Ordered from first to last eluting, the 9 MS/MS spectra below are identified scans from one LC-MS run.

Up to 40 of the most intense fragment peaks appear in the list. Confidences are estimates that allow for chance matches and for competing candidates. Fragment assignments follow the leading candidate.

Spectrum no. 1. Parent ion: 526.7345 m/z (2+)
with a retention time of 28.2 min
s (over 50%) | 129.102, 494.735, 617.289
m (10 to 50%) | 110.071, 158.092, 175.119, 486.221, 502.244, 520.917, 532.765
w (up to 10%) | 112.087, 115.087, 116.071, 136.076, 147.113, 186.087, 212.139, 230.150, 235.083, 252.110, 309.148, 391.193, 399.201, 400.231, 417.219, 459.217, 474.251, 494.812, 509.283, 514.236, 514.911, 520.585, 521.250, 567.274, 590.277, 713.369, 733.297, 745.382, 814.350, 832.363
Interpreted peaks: 175.119: y1 | 502.244: b4 | 158.092: y1-NH3 | 733.297: y6-CH4SO | 832.363: y7-CH4SO | 814.350: b7-CH4SO | 474.251: a4 | 494.735: p-CH4SO++ | 112.087: imm R-NH3
Possible identities:
* RVMDM(+15.99)NDR	probable
Chemical formula: C39H69N15O15S2
Precursor mass error: +0.5 ppm

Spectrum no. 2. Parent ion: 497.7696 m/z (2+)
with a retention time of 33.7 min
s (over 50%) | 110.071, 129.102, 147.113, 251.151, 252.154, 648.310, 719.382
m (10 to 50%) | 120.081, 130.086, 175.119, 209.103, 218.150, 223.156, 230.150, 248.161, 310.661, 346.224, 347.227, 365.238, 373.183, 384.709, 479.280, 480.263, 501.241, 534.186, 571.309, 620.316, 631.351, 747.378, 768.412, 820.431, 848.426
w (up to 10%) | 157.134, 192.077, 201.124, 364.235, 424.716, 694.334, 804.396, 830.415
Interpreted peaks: 147.113: y1 | 248.161: y2 | 347.227: y3 | 373.183: b3 | 501.241: b4 | 648.310: b5 | 747.378: b6 | 848.426: b7 | 424.716: b7++ | 129.102: y1-H2O | 130.086: y1-NH3 | 230.150: y2-H2O | 830.415: b7-H2O | 620.316: a5 | 719.382: a6 | 820.431: a7 | 201.124: int. VT | 120.081: imm F
Possible identities:
* TRDQFVTK	secure
Chemical formula: C43H71N13O14
Precursor mass error: +0.3 ppm

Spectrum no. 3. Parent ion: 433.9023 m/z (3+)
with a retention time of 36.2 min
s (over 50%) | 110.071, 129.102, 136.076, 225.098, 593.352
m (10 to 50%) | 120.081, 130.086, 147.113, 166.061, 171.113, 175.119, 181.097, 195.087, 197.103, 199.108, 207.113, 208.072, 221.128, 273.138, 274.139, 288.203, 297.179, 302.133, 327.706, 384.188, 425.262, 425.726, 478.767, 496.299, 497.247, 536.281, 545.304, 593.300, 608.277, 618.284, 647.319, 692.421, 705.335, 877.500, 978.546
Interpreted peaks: 175.119: y1 | 288.203: y2 | 425.262: y3 | 496.299: y4 | 593.352: y5 | 297.179: y5++ | 692.421: y6 | 877.500: y8 | 978.546: y9 | 225.098: b2 | 608.277: b6 | 197.103: a2 | 171.113: int. PT-CO | 181.097: int. PT-H2O | 199.108: int. PT | 384.188: int. PTGQ | 110.071: imm H
Possible identities:
* SHPTGQVPAHLR	secure
Chemical formula: C56H90N20O16
Precursor mass error: +0.5 ppm

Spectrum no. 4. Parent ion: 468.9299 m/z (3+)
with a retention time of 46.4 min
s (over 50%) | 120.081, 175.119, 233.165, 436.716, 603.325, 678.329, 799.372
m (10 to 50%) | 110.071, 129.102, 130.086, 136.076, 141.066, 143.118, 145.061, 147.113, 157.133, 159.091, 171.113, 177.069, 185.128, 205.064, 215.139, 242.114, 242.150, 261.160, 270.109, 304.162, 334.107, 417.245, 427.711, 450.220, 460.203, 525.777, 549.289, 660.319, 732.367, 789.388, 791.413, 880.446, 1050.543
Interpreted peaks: 175.119: y1 | 880.446: y6 | 1050.543: y8 | 525.777: y8++ | 185.128: b2 | 157.133: a2 | 242.150: int. AVA | 110.071: imm H | 136.076: imm Y
Possible identities:
* ALAVAVYNHYKR	probable
Chemical formula: C65H101N19O16
Precursor mass error: +0.4 ppm
Probably co-isolated: M(+15.99)GEWIER/2 at m/z 468.72, with 205.064: b2 | 304.162: y2 | 334.107: b3 | 417.245: y3 | 603.325: y4 | 732.367: y5 | 789.388: y6

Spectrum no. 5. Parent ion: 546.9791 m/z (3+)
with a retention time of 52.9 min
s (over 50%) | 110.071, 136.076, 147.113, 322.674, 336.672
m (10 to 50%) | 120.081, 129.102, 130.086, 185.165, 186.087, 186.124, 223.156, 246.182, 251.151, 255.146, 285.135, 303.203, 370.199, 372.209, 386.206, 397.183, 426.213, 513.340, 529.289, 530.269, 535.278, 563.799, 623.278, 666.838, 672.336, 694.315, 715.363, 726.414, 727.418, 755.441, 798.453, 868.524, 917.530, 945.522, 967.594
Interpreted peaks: 147.113: y1 | 246.182: y2 | 303.203: y3 | 513.340: y5 | 755.441: y8 | 868.524: y9 | 967.594: y10 | 251.151: b2 | 535.278: b4 | 672.336: b5 | 336.672: b5++ | 386.206: b6++ | 563.799: b10++ | 129.102: y1-H2O | 130.086: y1-NH3 | 370.199: b3-H2O | 223.156: a2 | 186.087: int. GQ | 285.135: int. HF | 110.071: imm H | 120.081: imm F
Possible identities:
* HLHFHVIGGQPLGVK	secure
Chemical formula: C77H119N23O17
Precursor mass error: +0.0 ppm

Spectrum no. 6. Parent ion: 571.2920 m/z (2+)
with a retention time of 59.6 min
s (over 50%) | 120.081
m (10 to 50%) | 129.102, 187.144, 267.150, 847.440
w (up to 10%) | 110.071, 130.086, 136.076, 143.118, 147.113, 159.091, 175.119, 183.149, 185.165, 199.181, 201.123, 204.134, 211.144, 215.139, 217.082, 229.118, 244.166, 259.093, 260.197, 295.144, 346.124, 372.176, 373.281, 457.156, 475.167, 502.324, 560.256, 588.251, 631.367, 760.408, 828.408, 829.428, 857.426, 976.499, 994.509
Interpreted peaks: 147.113: y1 | 260.197: y2 | 373.281: y3 | 502.324: y4 | 631.367: y5 | 760.408: y6 | 847.440: y7 | 994.509: y8 | 295.144: b2 | 129.102: y1-H2O | 130.086: y1-NH3 | 829.428: y7-H2O | 976.499: y8-H2O | 267.150: a2 | 217.082: int. SE | 259.093: int. EE | 346.124: int. SEE | 372.176: int. EEL | 475.167: int. SEEE | 120.081: imm F
Possible identities:
* FFSEEELIK	secure
Chemical formula: C54H80N10O17
Precursor mass error: -0.7 ppm

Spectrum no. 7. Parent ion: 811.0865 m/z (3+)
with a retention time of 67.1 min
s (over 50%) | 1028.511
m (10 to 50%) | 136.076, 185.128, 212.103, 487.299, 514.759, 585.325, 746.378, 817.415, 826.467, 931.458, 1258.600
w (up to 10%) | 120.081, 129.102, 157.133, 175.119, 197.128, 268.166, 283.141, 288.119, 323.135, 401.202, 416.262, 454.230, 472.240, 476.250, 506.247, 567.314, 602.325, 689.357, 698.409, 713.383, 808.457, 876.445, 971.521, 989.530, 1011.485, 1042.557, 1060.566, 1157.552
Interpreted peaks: 175.119: y1 | 416.262: y4 | 487.299: y5 | 602.325: y6 | 689.357: y7 | 746.378: y8 | 817.415: y9 | 931.458: y10 | 1028.511: y11 | 514.759: y11++ | 1157.552: y12 | 1258.600: y13 | 185.128: b2 | 472.240: b5 | 585.325: b6 | 698.409: b7 | 826.467: b9 | 989.530: b10 | 1060.566: b11 | 1011.485: y11-NH3 | 506.247: y11-NH3++ | 268.166: b3-H2O | 454.230: b5-H2O | 567.314: b6-H2O | 808.457: b9-H2O | 971.521: b10-H2O | 1042.557: b11-H2O | 157.133: a2 | 212.103: int. PN | 283.141: int. PNA | 288.119: int. TGE | 401.202: int. TGEI | 136.076: imm Y
Possible identities:
* LATGEIIGAYALTEPNAGSDAGALR	secure
Chemical formula: C105H171N29O37
Precursor mass error: -0.6 ppm

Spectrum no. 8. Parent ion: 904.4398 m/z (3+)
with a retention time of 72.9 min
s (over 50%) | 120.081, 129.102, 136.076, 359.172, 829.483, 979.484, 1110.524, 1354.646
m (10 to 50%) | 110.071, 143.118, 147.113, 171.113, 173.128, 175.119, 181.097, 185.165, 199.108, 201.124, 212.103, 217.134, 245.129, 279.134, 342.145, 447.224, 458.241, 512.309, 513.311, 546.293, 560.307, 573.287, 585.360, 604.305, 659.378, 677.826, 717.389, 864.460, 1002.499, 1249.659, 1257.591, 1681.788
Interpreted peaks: 175.119: y1 | 604.305: y5 | 717.389: y6 | 864.460: y7 | 979.484: y8 | 1110.524: y9 | 1257.591: y10 | 1354.646: y11 | 677.826: y11++ | 1681.788: y14 | 212.103: b2 | 359.172: b3 | 458.241: b4 | 342.145: b3-NH3 | 171.113: int. PT-CO | 181.097: int. PT-H2O | 199.108: int. PT | 217.134: int. PF-CO | 245.129: int. PF | 120.081: imm F
Possible identities:
* NPFVLDSKEPTEPFMDFINSEVR	secure
Chemical formula: C122H183N29O39S
Precursor mass error: +1.0 ppm

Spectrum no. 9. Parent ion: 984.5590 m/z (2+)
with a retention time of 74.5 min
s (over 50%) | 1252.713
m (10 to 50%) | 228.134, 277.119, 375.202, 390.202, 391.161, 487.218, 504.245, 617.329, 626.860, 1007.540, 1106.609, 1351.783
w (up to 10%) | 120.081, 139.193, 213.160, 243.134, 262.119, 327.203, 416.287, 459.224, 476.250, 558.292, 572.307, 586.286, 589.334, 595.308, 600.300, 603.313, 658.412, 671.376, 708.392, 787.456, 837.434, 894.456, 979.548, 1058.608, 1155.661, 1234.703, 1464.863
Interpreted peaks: 416.287: y4 | 658.412: y6 | 787.456: y7 | 1058.608: y10 | 1155.661: y11 | 1252.713: y12 | 626.860: y12++ | 1351.783: y13 | 1464.863: y14 | 228.134: b2 | 375.202: b3 | 504.245: b4 | 617.329: b5 | 1234.703: y12-H2O | 487.218: b4-NH3 | 600.300: b5-NH3 | 476.250: a4 | 589.334: a5 | 213.160: int. IV | 243.134: int. EI | 262.119: int. NF | 277.119: int. FE | 390.202: int. FEI | 391.161: int. NFE | 595.308: int. PPGTIE | 120.081: imm F
Possible identities:
* LNFEIVPPGTIEIEGIVK	secure
Chemical formula: C92H150N20O27
Precursor mass error: +2.8 ppm

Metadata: Proteins were proteolysed with trypsin. These are HCD spectra acquired on Orbitrap Exploris 480.